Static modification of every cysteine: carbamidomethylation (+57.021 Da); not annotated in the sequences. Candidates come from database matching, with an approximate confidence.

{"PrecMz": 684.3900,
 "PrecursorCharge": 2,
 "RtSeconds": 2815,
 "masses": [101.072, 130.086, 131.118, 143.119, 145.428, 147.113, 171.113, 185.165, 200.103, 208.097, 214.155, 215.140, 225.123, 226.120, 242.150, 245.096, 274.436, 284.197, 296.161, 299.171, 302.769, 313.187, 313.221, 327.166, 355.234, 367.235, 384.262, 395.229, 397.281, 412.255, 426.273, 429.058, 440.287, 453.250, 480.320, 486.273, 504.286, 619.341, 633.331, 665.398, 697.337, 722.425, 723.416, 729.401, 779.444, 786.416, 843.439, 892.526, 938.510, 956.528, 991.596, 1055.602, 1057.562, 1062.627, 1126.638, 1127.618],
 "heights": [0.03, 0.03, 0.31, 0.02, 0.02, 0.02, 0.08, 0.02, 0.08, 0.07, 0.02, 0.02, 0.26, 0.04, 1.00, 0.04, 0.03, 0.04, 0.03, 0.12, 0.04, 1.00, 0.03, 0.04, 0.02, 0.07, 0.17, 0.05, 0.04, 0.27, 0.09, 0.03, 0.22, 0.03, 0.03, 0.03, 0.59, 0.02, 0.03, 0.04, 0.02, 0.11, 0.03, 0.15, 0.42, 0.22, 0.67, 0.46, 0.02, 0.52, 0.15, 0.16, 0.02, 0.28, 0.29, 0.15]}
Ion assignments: 101.072 -> Imm-Q, 130.086 -> y1-NH3, 143.119 -> int. AV-CO, 147.113 -> y1, 171.113 -> int. AV, 200.103 -> int. QA, 214.155 -> a2, 225.123 -> b2-NH3, 226.120 -> int. PQ, 242.150 -> b2, 245.096 -> int. PM[Oxidation], 284.197 -> int. AVI, 296.161 -> b3-NH3, 299.171 -> int. QAV, 313.187 -> b3, 384.262 -> a4, 395.229 -> b4-NH3, 412.255 -> b4, 440.287 -> y4-CH4SO, 486.273 -> y4-H2O, 504.286 -> y4, 619.341 -> y12-NH3(2+), 665.398 -> y6-CH4SO, 722.425 -> y7-CH4SO, 729.401 -> y6, 779.444 -> y8-CH4SO, 786.416 -> y7, 843.439 -> y8, 892.526 -> y9-CH4SO, 956.528 -> y9, 991.596 -> y10-CH4SO, 1055.602 -> y10, 1062.627 -> y11-CH4SO, 1126.638 -> y11
Peptide candidates:
  LQAVIGGPQPM[Oxidation]IK (high)
Modifications: oxidation on M11
Theoretical neutral mass: 1366.7643 Da
Intensity explained: 87%
Backbone bonds with an ion: 8 of 12
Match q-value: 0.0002
Protein match: Stretchin-Mlck, isoform R (Strn-Mlck, A1ZA73)
Location: 988-1000
Species: Drosophila melanogaster

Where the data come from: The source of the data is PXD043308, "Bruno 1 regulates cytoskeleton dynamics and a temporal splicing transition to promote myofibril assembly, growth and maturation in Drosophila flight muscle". The sample originates from Drosophila melanogaster. Conditions of this sample: material: flight muscle. The proteins were cleaved with trypsin. Setup: Q Exactive HF, HCD.